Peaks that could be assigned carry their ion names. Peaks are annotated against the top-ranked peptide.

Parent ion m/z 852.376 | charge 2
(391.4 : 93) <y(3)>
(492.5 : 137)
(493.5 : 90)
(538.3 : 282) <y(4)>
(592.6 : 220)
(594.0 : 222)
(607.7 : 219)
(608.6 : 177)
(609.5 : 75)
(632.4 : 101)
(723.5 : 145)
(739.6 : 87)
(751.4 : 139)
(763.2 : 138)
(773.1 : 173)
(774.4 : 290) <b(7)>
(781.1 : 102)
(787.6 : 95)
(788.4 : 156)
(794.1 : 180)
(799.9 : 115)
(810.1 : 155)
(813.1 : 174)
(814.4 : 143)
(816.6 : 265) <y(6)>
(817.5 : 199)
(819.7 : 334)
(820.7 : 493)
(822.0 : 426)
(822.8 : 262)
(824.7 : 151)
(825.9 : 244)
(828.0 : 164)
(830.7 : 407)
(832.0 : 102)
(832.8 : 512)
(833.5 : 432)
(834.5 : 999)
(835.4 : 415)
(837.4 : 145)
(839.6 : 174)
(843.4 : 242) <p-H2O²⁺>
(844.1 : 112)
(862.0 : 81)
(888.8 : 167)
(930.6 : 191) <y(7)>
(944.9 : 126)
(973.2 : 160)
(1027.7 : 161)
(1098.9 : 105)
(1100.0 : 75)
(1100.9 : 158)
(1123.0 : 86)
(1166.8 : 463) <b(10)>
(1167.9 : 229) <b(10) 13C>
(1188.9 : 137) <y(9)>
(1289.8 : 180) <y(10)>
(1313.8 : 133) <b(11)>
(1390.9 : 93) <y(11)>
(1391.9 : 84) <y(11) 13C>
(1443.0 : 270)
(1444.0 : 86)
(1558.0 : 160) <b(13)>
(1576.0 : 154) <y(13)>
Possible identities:
- KGQTTEENYDFEDK - 99%
Chemical formula: C72H106N18O30 | Monoisotopic mass: 1702.7322 Da | Bonds covered: 9 of 13 | Neutral mass: 1702.737 Da | Stretches of unproven order: G2-Q3, Y9-D10, E12-D13

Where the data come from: Taxon: Selaginella moellendorffii. Experimental condition: run type: fraction series; material: green tissue; extract: native protein extract, size exclusion chromatography; fraction: SEC fraction 23. The digesting enzyme was trypsin. The instrument used was Orbitrap Fusion Lumos. MS2 resolution: low (0.5 m/z tolerance).